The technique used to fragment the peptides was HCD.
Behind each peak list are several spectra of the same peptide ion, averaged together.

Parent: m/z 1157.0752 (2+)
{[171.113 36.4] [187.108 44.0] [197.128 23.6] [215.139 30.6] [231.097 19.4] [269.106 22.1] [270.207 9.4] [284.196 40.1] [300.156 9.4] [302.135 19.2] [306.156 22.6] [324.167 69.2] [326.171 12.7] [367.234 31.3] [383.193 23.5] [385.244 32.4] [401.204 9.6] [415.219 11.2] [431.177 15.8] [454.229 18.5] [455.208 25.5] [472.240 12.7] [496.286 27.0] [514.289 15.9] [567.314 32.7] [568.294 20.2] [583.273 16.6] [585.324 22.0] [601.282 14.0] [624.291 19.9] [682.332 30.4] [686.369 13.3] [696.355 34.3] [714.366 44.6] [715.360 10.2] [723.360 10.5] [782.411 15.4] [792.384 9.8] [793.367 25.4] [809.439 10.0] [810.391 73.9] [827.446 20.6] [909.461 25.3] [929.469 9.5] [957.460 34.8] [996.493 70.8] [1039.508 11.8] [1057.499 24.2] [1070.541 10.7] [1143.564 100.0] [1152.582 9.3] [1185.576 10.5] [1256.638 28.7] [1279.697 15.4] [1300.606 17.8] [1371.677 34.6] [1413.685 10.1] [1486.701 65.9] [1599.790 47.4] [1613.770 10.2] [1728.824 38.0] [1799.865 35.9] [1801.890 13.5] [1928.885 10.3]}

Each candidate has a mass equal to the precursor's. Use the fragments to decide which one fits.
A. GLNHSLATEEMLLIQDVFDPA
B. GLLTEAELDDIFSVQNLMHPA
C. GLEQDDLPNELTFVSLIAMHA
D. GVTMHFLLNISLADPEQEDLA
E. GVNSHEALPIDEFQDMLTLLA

Candidate B, GLLTEAELDDIFSVQNLMHPA. Ion matches (b and y): 3 for A, 24 for B, 3 for C, 1 for D and 1 for E.

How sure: very strong
Matched peaks:
- 187.108: y2
- 324.167: y3
- 455.208: y4
- 568.294: y5
- 682.332: y6
- 810.391: y7
- 909.461: y8
- 996.493: y9
- 1143.564: y10
- 1256.638: y11
- 1371.677: y12
- 1486.701: y13
- 1599.790: y14
- 1728.824: y15
- 1799.865: y16
- 1928.885: y17
- 171.113: b2
- 284.196: b3
- 385.244: b4
- 514.289: b5
- 585.324: b6
- 714.366: b7
- 827.446: b8
- 1057.499: b10
- 306.156: y3-H2O
- 793.367: y7-NH3
- 367.234: b4-H2O
- 567.314: b6-H2O
- 696.355: b7-H2O
- 809.439: b8-H2O
- 1152.582: b11-H2O
- 686.369: a7
- 197.128: int. LT-H2O
- 215.139: int. LT
- 231.097: int. TE
- 269.106: int. MH
- 302.135: int. TEA
- 415.219: int. LTEA
- 431.177: int. TEAE
- 715.360: b7 isotope